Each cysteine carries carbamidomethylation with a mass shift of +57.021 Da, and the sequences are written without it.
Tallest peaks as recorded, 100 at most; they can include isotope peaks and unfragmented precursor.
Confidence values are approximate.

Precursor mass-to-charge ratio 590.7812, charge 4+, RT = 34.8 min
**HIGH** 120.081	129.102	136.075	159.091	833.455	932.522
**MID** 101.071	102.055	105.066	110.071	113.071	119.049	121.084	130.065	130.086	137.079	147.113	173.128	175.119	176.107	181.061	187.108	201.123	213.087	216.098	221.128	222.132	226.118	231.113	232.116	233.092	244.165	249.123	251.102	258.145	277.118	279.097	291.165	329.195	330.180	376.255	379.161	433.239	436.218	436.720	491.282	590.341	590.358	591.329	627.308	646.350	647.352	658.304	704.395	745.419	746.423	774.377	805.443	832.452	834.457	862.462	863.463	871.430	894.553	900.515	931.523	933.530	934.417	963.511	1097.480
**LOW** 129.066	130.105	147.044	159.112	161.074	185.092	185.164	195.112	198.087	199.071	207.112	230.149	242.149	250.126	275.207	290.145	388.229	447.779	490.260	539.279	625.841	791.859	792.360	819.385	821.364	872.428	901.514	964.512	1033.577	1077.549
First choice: YDGDKIEFEWNTGTNVDTKK - almost certain
Molecular formula: C104H154N26O37
Precursor mass error: -0.5 ppm
Matched intensity: 40%
Cleavages seen: 12 of 19
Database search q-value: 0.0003
Measured neutral mass: 2359.096 Da
Order not fixed by the main ion series: Y1-D2, G3-E7, F8-E9, N15-V16
Annotation: 147.113 y1, 275.207 y2, 376.255 y3, 491.282 y4, 704.395 y6, 805.443 y7, 862.462 y8, 963.511 y9, 1077.549 y10, 539.279 y10 2+, 279.097 b2, 821.364 b7, 1097.480 b9, 129.102 y1-H2O, 130.086 y1-NH3, 251.102 a2, 102.055 immonium E, 120.081 immonium F, 136.075 immonium Y, 159.091 immonium W, 121.084 immonium F iso1, 130.105 y1-H2O iso1, 137.079 immonium Y iso1, 863.463 y8 iso1, 964.512 y9 iso1
Likely also present: FTVSVNVAAGSK (2+), giving 249.123 b2, 291.165 y3, 433.239 y5, 646.350 y7, 745.419 y8, 832.452 y9, 931.523 y10

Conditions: The digest was prepared with trypsin. Which instrument? Q Exactive HF-X.